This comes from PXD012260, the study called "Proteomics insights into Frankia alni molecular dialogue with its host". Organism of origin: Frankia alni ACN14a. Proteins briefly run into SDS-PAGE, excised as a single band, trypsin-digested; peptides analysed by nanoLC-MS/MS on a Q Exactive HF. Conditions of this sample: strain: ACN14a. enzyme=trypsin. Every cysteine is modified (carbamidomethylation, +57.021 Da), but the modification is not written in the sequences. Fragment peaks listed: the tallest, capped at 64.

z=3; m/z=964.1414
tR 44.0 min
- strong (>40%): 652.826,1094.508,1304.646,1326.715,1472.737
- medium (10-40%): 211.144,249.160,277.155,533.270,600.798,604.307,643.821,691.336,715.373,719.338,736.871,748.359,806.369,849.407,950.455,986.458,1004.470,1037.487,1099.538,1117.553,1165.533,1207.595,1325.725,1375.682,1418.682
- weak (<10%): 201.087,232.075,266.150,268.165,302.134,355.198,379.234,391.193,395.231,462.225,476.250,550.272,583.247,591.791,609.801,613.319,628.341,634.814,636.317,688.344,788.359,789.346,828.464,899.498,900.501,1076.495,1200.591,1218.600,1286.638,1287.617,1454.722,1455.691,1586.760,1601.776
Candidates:
* YLAQQDSPTITAEPAPIGSTTGSAAATDR - very high, 99%
Modifications: none | Chemical formula: C122H196N34O47 | Mass error: +1.1 ppm | Matched intensity: 80% | Bond coverage: 21 of 28 | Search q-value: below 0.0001 | From protein: Uncharacterized protein (FRAAL6767, Q0RAZ8) | Order not shown by the fragments: Y1-L2, A3-Q4, P8-T9, S23-A24, T27-R29
Fragment matches: 201.087 = internal-AE, 211.144 = internal-PI, 249.160 = a2, 266.150 = internal-PAP, 268.165 = internal-PIG, 277.155 = b2, 302.134 = internal-TAE, 355.198 = internal-PIGS, 379.234 = internal-PAPI, 391.193 = y3, 476.250 = b4, 533.270 = y5, 604.307 = b5, 613.319 = internal-PTITAE, 643.821 = y14-H2O²⁺, 652.826 = y14²⁺, 688.344 = y15²⁺, 691.336 = y7, 719.338 = b6, 736.871 = y16²⁺, 748.359 = y8, 788.359 = b7-H2O, 789.346 = b7-NH3, 806.369 = b7, 849.407 = y9, 950.455 = y10, 986.458 = b9-H2O, 1004.470 = b9, 1037.487 = y11, 1076.495 = y12-H2O, 1094.508 = y12, 1099.538 = b10-H2O, 1117.553 = b10, 1200.591 = b11-H2O, 1207.595 = y13, 1218.600 = b11, 1286.638 = y14-H2O, 1287.617 = y14-NH3, 1304.646 = y14, 1375.682 = y15, 1418.682 = b13, 1454.722 = y16-H2O, 1472.737 = y16, 1586.760 = b15, 1601.776 = y17